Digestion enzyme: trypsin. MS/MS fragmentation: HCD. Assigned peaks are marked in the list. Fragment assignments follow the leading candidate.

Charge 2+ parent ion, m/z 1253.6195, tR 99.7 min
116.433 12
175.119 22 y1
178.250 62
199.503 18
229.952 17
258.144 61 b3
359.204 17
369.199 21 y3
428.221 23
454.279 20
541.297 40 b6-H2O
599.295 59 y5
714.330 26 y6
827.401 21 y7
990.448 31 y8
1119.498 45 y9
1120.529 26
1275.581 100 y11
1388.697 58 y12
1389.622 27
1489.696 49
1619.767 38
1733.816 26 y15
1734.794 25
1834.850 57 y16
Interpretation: TGVITSITDETLGVEYLDTEHGR (confidence 99%)
Modified residues: none | Monoisotopic mass: 2505.2235 Da | Precursor mass error: +0.4 ppm | Share of listed intensity explained: 63% | Bond coverage: 12 of 22 | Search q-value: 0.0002 | Observed mass: 2505.224 Da | Residues the ladder does not order: T1-V3, I4-I7, D9-T11, G13-V14, T19-E20, H21-G22